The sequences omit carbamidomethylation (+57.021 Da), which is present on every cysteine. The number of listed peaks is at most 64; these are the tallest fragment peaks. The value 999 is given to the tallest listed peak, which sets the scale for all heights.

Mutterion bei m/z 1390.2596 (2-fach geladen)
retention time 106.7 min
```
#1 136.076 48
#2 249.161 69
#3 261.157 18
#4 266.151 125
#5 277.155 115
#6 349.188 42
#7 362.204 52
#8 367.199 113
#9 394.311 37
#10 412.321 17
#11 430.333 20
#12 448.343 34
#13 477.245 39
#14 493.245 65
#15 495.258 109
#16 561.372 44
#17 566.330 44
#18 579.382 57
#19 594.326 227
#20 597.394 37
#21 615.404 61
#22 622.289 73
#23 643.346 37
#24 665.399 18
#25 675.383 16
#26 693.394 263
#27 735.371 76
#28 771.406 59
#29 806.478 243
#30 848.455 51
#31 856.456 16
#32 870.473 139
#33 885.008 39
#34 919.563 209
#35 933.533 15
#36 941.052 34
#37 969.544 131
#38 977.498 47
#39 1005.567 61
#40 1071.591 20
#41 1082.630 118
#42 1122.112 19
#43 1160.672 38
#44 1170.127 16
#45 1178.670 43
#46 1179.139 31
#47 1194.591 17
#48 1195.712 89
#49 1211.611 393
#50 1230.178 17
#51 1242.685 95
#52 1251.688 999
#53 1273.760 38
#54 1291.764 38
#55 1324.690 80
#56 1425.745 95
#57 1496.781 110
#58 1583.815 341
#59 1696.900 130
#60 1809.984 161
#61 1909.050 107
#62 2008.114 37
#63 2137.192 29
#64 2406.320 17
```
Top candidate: YLPPATQVVLISATLPHEILEMTNK isolated at M+1 [probable]
Mods: none | Formula: C127H208N30O37S | Calculated mass: 2777.5037 Da | Explained intensity: 73% | Bond coverage: 18 of 24 | From protein: Eukaryotic initiation factor 4A-III (EIF4A3, P38919) | Position in protein: 207-231 | Organism: Homo sapiens | Stretches of unproven order: Y1-L2, P3-T6, P16-H17, N24-K25
Marked peaks:
1251.688	y23++
1211.611	y10
1583.815	y14
594.326	int(PPATQV)
1809.984	y16
870.473	b8
969.544	b9
1696.900	y15
266.151	int(PPA)
1082.630	b10
277.155	b2
367.199	int(PPAT)
1496.781	y13
495.258	int(PPATQ)
1909.050	y17
1242.685	y23-H2O++
1425.745	y12
1195.712	b11
1324.690	y11
735.371	y6
622.289	y5
249.161	a2
493.245	y4
771.406	b7
362.204	y3
848.455	y7
136.076	immonium Y
977.498	y8
477.245	int(LPHE)
2008.114	y18
643.346	b6
261.157	y2
1194.591	y10-NH3

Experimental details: This one is from Homo sapiens. The sample: material: kidney tissue; method: LC-MS/MS, Q Exactive HF. The proteins underwent trypsin digestion. Ion dissociation was performed by HCD.